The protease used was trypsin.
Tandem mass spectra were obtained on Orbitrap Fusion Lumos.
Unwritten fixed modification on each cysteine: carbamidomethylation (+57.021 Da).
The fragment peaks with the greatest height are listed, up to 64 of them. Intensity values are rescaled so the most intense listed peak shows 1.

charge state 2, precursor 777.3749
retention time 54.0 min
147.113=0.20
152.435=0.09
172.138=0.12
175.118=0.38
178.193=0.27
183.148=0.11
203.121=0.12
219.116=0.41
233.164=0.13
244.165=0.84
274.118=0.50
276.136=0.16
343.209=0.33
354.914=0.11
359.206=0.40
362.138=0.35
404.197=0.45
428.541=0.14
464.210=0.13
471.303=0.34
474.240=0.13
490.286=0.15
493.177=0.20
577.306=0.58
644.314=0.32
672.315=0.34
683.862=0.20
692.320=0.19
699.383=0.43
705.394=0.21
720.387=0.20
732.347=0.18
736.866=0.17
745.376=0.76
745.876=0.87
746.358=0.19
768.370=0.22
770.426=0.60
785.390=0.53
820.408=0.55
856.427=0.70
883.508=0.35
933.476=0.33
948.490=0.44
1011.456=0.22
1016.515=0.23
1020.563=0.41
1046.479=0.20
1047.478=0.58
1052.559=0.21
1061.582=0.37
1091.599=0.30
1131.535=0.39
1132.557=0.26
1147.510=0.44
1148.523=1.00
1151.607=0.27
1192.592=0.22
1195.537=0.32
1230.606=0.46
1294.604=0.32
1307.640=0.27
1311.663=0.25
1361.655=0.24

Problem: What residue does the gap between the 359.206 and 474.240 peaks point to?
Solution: Gap 115.034: aspartate (D), residue mass 115.027.

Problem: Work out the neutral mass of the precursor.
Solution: Result 1552.735 Da; calc: (m/z − 1.00728) × 2.

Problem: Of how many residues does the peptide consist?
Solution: Number of residues: 13.

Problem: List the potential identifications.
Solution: KMVDM(+15.99)LQDSFPAR
Conf.: 99%
Alternatives: n/a

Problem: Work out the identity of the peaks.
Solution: y1 at 175.118, y3 at 343.209, b3 at 359.206, b4 at 474.240, y4 at 490.286, y5 at 577.306, precursor-CH4SO 2+ at 745.376, precursor-CH4SO 2+ 13C at 745.876, precursor-H2O 2+ at 768.370, y7 at 820.408, y8 at 933.476, y9-CH4SO at 1016.515, b9-H2O at 1046.479, y10-CH4SO at 1131.535, y10 at 1195.537, y11-CH4SO at 1230.606, y11 at 1294.604, y12-CH4SO at 1361.655
Another precursor seems to contribute: STFQAHLAPVVCPK [z=2] - y1 at 147.113, y2 at 244.165, y3 at 404.197, b4 at 464.210, y6 at 699.383, y7 at 770.426, b7 at 785.390, b8 at 856.427, y8 at 883.508, y9 at 1020.563, y10 at 1091.599